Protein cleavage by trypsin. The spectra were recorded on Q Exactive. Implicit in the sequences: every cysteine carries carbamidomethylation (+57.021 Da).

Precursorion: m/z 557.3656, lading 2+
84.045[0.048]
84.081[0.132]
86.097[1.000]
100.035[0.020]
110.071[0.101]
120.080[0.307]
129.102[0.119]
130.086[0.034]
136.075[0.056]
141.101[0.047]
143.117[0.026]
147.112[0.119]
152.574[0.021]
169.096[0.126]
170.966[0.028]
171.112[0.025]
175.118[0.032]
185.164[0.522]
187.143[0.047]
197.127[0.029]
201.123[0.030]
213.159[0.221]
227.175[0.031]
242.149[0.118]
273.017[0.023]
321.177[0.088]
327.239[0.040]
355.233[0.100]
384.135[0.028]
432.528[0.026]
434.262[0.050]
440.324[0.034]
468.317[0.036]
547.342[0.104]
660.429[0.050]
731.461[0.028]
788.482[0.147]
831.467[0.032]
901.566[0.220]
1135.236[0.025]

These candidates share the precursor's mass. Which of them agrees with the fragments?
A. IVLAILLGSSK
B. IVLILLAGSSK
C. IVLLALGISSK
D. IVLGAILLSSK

D
A count of matched b and y ions gives 5 for A, 5 for B, 6 for C and 9 for D.

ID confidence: 99%
Matched peaks:
- 147.11: y1
- 321.18: y3
- 434.26: y4
- 547.34: y5
- 660.43: y6
- 731.46: y7
- 788.48: y8
- 901.57: y9
- 213.16: b2
- 129.10: y1-H2O
- 130.09: y1-NH3
- 185.16: a2
- 143.12: int LG-CO
- 171.11: int LG
- 201.12: int LS
- 227.18: int IL
- 242.15: int LGA
- 355.23: int LGAI
- 84.08: imm. K-NH3
- 86.10: imm. L/I